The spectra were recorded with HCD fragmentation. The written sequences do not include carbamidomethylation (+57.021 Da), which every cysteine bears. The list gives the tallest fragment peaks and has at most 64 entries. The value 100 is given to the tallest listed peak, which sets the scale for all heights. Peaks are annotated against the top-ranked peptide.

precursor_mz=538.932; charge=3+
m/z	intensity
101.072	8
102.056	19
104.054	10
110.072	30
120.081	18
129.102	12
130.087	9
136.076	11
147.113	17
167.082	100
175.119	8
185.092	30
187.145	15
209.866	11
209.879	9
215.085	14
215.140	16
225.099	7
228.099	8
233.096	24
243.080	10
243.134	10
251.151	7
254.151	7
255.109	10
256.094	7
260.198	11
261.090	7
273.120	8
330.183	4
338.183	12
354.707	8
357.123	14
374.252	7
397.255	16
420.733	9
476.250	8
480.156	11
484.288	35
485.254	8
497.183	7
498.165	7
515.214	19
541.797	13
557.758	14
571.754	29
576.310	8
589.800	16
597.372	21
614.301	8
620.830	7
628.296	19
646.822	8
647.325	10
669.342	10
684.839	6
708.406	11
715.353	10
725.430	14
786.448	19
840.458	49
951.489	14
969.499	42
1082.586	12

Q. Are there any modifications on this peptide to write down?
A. Negative.

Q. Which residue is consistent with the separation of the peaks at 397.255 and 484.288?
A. The residue mass of serine (S) is 87.032, which matches the gap of 87.033.

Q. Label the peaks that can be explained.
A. y1 (147.113); y2 (260.198); y3 (397.255); y4 (484.288); y5 (597.372); y6 (725.430); y7 (840.458); y7^2 (420.733); y8 (969.499); y8^2 (485.254); y9 (1082.586); y9^2 (541.797); y11^2 (620.830); b2 (261.090); y1-H2O (129.102); y1-NH3 (130.087); y6-NH3 (708.406); y6-NH3^2 (354.707); y8-H2O (951.489); y8-H2O^2 (476.250); y12-NH3^2 (669.342); b2-H2O (243.080); b3-H2O (357.123); a1 (102.056); a2 (233.096); int TL-CO (187.145); int TL (215.140); int SH (225.099); int LE (243.134); int HL (251.151); int NGT-H2O (255.109); int NGT (273.120); int LSH (338.183); imm(Q) (101.072); imm(M) (104.054); imm(H) (110.072)

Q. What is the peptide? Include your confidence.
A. EMNGTLEDQLSHLK
Posterior probability: 99%

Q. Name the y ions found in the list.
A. y1, y2, y3, y4, y5, y6, y7, y8, y9 and y11.